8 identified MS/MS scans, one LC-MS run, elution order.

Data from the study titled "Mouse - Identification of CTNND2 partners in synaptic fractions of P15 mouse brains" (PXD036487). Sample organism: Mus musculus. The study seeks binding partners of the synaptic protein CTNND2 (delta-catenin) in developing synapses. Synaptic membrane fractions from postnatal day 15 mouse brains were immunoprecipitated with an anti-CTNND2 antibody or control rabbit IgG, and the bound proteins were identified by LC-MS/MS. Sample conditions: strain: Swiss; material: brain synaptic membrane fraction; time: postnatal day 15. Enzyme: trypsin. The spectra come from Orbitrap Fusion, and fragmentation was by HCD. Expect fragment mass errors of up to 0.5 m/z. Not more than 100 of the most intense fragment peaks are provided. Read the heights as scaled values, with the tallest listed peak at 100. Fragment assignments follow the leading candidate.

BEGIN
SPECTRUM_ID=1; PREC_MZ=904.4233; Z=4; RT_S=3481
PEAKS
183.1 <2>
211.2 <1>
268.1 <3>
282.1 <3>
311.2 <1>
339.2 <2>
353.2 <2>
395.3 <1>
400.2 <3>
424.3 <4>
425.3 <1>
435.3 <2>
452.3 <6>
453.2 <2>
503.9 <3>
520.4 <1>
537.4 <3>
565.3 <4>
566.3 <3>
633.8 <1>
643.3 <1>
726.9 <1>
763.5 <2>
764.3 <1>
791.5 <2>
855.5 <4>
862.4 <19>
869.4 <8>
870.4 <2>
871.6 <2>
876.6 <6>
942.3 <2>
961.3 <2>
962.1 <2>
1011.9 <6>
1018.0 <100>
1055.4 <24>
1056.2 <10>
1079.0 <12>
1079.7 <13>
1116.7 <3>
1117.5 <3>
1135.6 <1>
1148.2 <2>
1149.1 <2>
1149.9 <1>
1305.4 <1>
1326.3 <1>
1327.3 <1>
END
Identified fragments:
y4: 400.2
y6: 643.3
y8: 869.4
y9++: 503.9
y16++: 855.5
y18++: 961.3
y19++: 1011.9
y28+++: 1055.4
y29+++: 1079.0
y30+++: 1116.7
b3: 268.1
b5: 452.3
b6: 565.3
b8: 791.5
a4: 353.2
a5: 424.3
a6: 537.4
a8: 763.5
b5 13C: 453.2
y8 13C: 870.4
Ranking:
1. LGPLALPEDHYERTTPDGSIGEMEHPENEPAGR: 98%

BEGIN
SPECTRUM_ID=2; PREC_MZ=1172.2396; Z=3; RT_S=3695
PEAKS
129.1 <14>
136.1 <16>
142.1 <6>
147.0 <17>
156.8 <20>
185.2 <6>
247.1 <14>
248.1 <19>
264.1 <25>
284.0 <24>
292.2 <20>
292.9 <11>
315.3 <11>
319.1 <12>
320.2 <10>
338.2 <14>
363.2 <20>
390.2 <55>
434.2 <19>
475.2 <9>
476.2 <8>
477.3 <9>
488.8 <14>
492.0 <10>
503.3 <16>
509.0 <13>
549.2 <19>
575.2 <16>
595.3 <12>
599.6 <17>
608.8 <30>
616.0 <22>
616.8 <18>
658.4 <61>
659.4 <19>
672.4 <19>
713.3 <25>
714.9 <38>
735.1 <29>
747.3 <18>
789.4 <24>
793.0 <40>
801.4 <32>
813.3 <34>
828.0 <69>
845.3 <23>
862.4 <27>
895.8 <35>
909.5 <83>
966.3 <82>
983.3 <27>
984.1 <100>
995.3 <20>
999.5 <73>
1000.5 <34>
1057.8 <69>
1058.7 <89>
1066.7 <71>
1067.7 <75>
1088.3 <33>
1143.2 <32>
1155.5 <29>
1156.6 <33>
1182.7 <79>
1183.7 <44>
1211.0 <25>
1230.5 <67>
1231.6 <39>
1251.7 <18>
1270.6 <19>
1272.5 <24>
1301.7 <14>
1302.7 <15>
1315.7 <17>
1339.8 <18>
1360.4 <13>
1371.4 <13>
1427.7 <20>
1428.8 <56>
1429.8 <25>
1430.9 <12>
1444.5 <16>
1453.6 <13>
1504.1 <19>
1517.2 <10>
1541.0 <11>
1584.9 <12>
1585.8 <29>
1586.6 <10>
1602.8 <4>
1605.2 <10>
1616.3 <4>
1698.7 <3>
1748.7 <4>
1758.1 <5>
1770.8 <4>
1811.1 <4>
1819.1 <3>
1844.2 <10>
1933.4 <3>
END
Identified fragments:
y1: 147.0
y12: 1230.5
y12++: 616.0
y13: 1301.7
y16: 1584.9
y16++: 793.0
y19++: 995.3
y24++: 1270.6
b3: 338.2
b11: 1088.3
b12++: 608.8
b13: 1315.7
b13++: 658.4
b14: 1428.8
b14++: 714.9
b16++: 828.0
b17++: 909.5
b18++: 966.3
b22++: 1143.2
y1-H2O: 129.1
b23-H2O++: 1182.7
immonium Y: 136.1
y12 13C: 1231.6
b14 13C: 1429.8
Ranking:
1. SLHTASPSHGIQVLPEYLPADAPAPDQTDSSGQK: 90%

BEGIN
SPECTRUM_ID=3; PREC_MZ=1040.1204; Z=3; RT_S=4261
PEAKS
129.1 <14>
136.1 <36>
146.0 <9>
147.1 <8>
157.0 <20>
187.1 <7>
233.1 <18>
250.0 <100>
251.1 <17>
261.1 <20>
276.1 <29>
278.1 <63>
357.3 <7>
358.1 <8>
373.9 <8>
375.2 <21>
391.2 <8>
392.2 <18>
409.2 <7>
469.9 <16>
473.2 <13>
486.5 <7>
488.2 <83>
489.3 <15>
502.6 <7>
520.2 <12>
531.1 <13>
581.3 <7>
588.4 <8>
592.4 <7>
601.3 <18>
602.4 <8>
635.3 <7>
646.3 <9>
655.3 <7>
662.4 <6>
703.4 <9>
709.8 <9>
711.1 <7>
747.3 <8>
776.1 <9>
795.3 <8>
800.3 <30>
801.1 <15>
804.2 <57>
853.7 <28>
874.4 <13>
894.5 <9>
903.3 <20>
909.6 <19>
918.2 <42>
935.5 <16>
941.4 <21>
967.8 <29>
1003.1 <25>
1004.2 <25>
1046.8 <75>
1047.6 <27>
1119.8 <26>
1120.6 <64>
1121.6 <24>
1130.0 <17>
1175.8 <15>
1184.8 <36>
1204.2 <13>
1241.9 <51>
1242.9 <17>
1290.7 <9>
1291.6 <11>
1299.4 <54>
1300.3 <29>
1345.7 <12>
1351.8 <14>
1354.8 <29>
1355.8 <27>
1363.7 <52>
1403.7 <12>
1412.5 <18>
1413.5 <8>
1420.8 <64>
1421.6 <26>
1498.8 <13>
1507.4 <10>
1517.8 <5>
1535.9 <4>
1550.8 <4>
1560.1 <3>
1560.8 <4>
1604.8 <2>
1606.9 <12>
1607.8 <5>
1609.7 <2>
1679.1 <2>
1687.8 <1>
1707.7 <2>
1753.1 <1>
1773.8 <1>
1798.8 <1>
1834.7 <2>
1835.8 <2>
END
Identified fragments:
y2: 276.1
y3: 391.2
y4: 488.2
y5: 601.3
y8: 918.2
y16: 1707.7
y20++: 1047.6
y21++: 1120.6
y22++: 1184.8
y25++: 1363.7
y26++: 1420.8
b2: 278.1
b3: 392.2
b4: 520.2
b5: 635.3
b10++: 592.4
y1-H2O: 129.1
b3-NH3: 375.2
a2: 250.0
immonium Y: 136.1
y4 13C: 489.3
y5 13C: 602.4
Ranking:
1. NYNQDDQFSAVEVGEEKCGSLTCLPDEK: 99%

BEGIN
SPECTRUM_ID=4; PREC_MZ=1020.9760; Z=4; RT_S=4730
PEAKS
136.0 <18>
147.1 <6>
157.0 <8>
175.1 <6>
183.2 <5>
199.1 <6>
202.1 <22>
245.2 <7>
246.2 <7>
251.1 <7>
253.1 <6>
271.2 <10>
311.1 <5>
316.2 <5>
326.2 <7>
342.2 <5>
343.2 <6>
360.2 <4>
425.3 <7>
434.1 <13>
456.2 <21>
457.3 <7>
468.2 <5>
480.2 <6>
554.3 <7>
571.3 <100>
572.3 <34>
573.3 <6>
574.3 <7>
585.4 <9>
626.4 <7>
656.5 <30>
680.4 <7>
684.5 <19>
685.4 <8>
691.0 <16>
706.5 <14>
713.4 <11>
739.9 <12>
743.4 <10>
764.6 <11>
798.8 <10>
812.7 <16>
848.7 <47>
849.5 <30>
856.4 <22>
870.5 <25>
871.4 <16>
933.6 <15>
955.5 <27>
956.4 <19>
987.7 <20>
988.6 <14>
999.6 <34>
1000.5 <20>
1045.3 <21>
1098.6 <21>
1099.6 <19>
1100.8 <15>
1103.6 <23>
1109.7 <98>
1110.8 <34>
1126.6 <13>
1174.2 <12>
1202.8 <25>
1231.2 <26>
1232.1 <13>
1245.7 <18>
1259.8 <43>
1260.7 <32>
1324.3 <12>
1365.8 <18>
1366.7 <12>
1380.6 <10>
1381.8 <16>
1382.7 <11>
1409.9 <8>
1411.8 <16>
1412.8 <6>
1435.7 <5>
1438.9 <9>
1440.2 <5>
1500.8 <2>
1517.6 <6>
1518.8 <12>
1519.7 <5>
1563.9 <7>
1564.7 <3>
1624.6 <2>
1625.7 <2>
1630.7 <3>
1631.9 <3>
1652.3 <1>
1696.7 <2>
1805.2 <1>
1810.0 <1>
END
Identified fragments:
y1: 147.1
y13: 1411.8
y13++: 706.5
y18++: 987.7
y19++: 1045.3
y20++: 1109.7
y21++: 1174.2
y22++: 1202.8
y23++: 1231.2
y24++: 1259.8
y25++: 1324.3
y26++: 1381.8
y27++: 1438.9
y29++: 1563.9
b2: 245.2
b6: 743.4
b7: 856.4
b8: 955.5
b28-H2O++: 1518.8
immonium Y: 136.0
b8 13C: 956.4
y13 13C: 1412.8
Ranking:
1. EDIRDNIVSYNDEGGGEEDTQAFDIGTLRNPAAIEEK: 99%

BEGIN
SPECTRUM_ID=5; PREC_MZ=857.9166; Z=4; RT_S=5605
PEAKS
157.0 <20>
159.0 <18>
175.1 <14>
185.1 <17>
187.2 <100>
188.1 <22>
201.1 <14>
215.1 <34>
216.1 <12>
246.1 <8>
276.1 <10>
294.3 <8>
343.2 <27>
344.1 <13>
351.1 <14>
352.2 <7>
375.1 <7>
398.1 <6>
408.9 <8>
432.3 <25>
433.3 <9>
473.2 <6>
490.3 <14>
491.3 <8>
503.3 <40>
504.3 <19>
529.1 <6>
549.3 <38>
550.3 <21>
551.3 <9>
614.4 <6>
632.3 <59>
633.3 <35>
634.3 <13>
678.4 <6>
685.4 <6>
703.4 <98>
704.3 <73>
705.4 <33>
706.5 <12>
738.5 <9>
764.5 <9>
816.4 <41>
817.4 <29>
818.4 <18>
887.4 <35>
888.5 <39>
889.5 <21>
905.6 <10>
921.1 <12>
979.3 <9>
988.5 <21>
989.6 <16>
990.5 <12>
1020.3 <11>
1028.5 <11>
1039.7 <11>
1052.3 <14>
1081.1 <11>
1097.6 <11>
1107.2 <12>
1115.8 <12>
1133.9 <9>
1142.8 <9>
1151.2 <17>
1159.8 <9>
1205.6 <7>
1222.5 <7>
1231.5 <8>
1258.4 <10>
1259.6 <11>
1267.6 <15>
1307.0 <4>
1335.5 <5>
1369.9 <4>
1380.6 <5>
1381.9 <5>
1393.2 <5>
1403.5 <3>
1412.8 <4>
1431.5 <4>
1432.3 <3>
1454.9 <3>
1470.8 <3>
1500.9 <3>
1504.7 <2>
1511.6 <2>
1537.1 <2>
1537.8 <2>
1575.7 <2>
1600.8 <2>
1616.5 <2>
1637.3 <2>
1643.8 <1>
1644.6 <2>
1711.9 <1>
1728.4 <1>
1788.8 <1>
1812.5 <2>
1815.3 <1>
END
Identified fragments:
y1: 175.1
y2: 246.1
y4: 432.3
y6: 685.4
y6++: 343.2
y11: 1267.6
y16++: 887.4
b13++: 764.5
b17++: 988.5
y1-H2O: 157.0
b17-H2O++: 979.3
y4 13C: 433.3
Ranking:
1. CHYMTIHNVTPDDEGVYSVIARLEPRGEAR: 90%

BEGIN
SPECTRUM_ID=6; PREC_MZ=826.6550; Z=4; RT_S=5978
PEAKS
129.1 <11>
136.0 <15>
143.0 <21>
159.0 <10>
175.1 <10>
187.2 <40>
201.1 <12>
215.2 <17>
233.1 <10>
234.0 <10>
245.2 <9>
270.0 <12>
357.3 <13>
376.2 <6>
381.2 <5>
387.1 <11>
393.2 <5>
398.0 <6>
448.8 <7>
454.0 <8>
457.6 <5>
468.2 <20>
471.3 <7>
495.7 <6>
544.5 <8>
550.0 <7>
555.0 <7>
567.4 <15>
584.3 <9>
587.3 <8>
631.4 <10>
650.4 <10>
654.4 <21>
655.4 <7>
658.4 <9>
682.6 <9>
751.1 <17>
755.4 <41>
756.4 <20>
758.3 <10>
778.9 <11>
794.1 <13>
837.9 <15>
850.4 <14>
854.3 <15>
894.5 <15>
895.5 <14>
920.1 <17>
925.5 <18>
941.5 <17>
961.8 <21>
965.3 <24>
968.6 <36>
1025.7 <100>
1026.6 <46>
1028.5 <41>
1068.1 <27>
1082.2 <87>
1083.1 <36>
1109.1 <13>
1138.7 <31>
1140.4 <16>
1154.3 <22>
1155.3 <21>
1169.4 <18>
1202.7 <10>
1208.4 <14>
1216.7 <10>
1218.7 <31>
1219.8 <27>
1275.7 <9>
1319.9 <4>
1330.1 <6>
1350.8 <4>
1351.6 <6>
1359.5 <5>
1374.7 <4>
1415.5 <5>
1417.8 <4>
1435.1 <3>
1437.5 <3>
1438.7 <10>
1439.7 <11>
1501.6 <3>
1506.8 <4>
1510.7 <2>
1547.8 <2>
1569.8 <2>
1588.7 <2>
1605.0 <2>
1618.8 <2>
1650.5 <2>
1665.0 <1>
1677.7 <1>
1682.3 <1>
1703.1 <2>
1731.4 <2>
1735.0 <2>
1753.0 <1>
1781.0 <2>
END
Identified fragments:
y3: 381.2
y4: 468.2
y5: 567.4
y6: 654.4
y7: 755.4
y9: 925.5
y10: 1028.5
y16++: 854.3
y24++: 1330.1
b3: 376.2
b4++: 245.2
b16++: 968.6
b17++: 1025.7
b18++: 1082.2
b19++: 1138.7
b20+++: 794.1
b21++: 1218.7
y1-H2O: 129.1
y13-H2O: 1350.8
y13-NH3: 1351.6
b8-H2O: 941.5
a2: 233.1
y8-H2O or b22+++: 850.4
immonium Y: 136.0
y6 13C: 655.4
y7 13C: 756.4
Ranking:
1. LFDLRADQELMTYSHDNIICGITSVSFSK: 99%

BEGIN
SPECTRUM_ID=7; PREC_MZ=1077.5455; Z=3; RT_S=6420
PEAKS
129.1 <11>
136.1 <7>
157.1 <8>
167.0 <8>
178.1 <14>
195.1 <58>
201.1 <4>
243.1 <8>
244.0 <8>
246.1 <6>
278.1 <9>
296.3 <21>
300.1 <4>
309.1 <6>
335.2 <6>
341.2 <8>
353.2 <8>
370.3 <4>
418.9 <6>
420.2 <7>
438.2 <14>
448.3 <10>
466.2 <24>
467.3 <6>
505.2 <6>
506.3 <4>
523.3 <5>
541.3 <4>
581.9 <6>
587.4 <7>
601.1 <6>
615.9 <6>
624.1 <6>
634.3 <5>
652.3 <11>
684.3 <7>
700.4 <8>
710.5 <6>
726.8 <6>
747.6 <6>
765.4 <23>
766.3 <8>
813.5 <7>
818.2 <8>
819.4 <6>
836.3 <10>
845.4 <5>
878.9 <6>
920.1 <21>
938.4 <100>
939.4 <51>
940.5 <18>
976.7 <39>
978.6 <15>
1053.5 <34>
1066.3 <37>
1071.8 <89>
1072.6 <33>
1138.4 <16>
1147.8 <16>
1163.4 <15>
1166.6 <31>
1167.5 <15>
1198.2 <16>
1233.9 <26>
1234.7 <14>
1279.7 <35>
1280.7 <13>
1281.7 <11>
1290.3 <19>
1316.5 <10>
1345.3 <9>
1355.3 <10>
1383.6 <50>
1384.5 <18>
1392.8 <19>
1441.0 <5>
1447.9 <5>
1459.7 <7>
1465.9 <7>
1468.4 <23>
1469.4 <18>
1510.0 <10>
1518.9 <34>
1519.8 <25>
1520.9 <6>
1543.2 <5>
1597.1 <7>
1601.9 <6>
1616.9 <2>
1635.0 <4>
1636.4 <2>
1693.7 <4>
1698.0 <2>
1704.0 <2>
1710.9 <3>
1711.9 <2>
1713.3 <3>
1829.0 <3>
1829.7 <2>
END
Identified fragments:
y2: 246.1
y6: 710.5
y8: 938.4
y9: 1053.5
y10: 1166.6
y11: 1279.7
y12: 1392.8
y14: 1635.0
y14++: 818.2
y21++: 1198.2
y22++: 1233.9
y23++: 1290.3
y25++: 1383.6
y27++: 1468.4
y28++: 1518.9
b2: 195.1
b3: 296.3
b4: 353.2
b5: 466.2
b6: 523.3
b7: 652.3
b8: 765.4
b9++: 418.9
b11: 978.6
b17: 1710.9
b18++: 920.1
b19++: 976.7
y1-H2O: 157.1
y14-H2O: 1616.9
y28-H2O++: 1510.0
b2-NH3: 178.1
b3-H2O: 278.1
b4-H2O: 335.2
b5-H2O: 448.3
b6-H2O: 505.2
b7-H2O: 634.3
b22-H2O++: 1138.4
a5: 438.2
p-H2O+++: 1071.8
b5 13C: 467.3
b8 13C: 766.3
y8 13C: 939.4
y10 13C: 1167.5
y11 13C: 1280.7
b17 13C: 1711.9
Ranking:
1. GHTGIGELAAALNEFDNKIILDPMTFSEAR: 99%

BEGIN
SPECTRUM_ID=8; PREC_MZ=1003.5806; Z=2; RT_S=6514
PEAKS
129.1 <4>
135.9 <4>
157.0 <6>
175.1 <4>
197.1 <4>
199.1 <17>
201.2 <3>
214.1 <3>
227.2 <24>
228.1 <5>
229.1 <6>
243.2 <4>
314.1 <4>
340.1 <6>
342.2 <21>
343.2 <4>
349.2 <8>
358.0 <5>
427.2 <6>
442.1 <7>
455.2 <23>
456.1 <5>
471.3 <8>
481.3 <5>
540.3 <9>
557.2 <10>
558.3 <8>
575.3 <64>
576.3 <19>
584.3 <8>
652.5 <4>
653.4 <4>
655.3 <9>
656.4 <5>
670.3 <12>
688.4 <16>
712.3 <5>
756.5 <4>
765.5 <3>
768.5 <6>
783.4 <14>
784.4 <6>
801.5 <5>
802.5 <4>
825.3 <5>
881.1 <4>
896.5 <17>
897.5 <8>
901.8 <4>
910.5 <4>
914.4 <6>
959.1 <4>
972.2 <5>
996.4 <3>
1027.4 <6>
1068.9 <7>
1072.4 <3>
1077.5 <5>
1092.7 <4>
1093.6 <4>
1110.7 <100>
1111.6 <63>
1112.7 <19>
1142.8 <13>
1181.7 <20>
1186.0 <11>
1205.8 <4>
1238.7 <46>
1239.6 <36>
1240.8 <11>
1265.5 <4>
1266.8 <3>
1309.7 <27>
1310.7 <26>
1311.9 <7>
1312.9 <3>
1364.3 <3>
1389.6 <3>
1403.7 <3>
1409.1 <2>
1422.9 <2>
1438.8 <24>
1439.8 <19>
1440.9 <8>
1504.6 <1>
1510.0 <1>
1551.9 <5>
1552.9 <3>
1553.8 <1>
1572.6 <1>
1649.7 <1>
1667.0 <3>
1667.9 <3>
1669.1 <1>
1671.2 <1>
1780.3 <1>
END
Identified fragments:
y1: 175.1
y3: 349.2
y5: 575.3
y6: 688.4
y7: 801.5
y8: 914.4
y10: 1110.7
y11: 1181.7
y12: 1238.7
y13: 1309.7
y13++: 655.3
y14: 1438.8
y15: 1551.9
y16: 1667.0
b2: 227.2
b4: 455.2
b7: 768.5
b9: 896.5
b12: 1205.8
y1-H2O: 157.0
y5-H2O: 557.2
y6-H2O: 670.3
y7-H2O: 783.4
a2: 199.1
a4: 427.2
a5: 540.3
b4 13C: 456.1
y5 13C: 576.3
y10 13C: 1111.6
y12 13C: 1239.6
y13 13C: 1310.7
y14 13C: 1439.8
y15 13C: 1552.9
y16 13C: 1667.9
Ranking:
1. ILLDIEAGAPVLLIPESSR: 99%